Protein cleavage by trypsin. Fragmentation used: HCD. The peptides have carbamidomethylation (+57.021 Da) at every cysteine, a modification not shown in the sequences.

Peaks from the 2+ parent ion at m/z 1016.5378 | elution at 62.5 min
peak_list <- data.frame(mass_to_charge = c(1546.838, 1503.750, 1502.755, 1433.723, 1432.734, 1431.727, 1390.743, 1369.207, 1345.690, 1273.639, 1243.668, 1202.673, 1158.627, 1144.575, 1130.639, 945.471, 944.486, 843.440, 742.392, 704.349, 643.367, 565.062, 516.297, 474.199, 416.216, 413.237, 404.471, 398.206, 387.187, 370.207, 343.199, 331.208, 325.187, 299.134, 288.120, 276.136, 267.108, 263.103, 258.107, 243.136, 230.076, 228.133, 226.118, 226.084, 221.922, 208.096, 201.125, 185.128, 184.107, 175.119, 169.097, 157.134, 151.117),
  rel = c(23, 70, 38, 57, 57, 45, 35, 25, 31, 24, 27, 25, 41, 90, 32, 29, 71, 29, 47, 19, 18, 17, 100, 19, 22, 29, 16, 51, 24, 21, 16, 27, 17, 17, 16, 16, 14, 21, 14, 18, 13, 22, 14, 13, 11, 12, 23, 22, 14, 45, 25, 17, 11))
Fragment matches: 157.134 a2; 175.119 y1; 185.128 b2; 331.208 y3; 398.206 int. TPAQ; 413.237 b4; 416.216 int. QTVS; 742.392 y7; 843.440 y8; 944.486 y9; 1144.575 y11; 1243.668 y12
Likeliest peptide: AIIDFQTVSITTPAQDVGR (prob. 0.99)
PTMs: none; Theoretical neutral mass: 2031.0637 Da; Mass error: -1.3 ppm; Intensity explained: 31%; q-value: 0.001; Order not fixed by the main ion series: A1-I2, I3-D4, F5-T7, S9-I10, P13-D16, V17-G18